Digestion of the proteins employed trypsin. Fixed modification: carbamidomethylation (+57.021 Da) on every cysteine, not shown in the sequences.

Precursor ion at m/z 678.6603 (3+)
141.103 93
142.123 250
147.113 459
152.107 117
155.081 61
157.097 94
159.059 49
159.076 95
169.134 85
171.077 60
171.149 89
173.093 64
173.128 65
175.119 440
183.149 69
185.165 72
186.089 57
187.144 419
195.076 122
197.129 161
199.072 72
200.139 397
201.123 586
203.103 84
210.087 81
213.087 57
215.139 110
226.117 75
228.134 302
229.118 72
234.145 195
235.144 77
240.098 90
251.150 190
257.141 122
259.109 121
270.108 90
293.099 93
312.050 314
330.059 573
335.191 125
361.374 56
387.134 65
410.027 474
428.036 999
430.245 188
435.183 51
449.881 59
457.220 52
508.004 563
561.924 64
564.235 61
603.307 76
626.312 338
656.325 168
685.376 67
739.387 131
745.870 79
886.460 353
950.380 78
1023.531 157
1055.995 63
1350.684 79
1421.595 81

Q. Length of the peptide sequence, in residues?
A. The peptide has 17 residues.

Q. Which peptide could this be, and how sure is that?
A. LTTEQM(+15.99)QYHFLSGFTSK (0.99)

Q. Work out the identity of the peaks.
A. 147.113 y1, 187.144 a2, 886.460 y8, 626.312 y6, 234.145 y2, 656.325 b6-CH4SO, 197.129 b2-H2O, 1023.531 y9, 739.387 y7, 335.191 y3, 215.139 b2